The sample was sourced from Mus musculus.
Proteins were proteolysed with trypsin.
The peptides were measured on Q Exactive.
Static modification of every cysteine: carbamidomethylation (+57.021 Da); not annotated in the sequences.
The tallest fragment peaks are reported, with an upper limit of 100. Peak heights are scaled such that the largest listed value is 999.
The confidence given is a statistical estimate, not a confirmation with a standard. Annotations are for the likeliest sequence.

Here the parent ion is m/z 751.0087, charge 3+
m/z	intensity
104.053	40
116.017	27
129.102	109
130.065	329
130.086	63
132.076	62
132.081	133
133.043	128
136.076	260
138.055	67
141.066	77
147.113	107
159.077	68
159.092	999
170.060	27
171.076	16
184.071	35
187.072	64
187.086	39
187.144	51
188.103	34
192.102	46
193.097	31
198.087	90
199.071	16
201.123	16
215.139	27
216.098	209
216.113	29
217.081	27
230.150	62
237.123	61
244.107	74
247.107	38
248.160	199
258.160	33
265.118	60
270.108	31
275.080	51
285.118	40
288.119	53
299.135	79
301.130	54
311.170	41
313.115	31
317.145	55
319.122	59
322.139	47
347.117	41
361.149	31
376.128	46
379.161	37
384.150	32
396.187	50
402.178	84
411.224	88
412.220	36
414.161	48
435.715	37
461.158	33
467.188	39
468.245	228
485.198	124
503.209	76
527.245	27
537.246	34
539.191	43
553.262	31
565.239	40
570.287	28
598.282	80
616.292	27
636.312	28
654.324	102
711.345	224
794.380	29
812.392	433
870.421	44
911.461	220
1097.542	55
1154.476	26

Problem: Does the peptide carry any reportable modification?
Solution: The answer is no.

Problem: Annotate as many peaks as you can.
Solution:
y1-18 129.102
y1-17 130.086
Imm-C(cam) 133.043
Imm-Y 136.076
y1 147.113
a2 159.077
Imm-W 159.092
b2 187.072
int(TI-28) 187.144
int(TN-28) 188.103
int(TN-18) 198.087
int(DT-18) 199.071
int(VT) 201.123
int(TI) 215.139
int(TN) 216.098
int(GW-28) 216.113
int(DT) 217.081
y2-18 230.150
int(YT-28) 237.123
int(GW) 244.107
int(YT-18) 247.107
y2 248.160
int(YT) 265.118
b3-18 270.108
int(NC) 275.080
b3 288.119
int(TNT-18) 299.135
int(GWG) 301.130
int(TNT) 317.145
int(CW-28) 319.122
int(GYT) 322.139
int(CW) 347.117
int(YTN-18) 361.149
int(TNC) 376.128
int(YTN) 379.161
b4-18 384.150
int(TGWG) 402.178
y3 411.224
int(NCW) 461.158
y4 468.245
b5-18 485.198
b5 503.209
int(YTNC) 539.191
b6-18 598.282
b6 616.292
y5-18 636.312
y5 654.324
y6 711.345
y7-18 794.380
y7 812.392
y8 911.461
y9 1097.542
b10 1154.476

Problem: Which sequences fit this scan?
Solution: ADTNTIYTNCWVTGWGYTK
P(correct): 0.99

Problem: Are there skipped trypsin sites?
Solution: No missed sites.

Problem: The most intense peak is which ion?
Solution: Peak at m/z 159.092, assigned Imm-W: the immonium ion of tryptophan.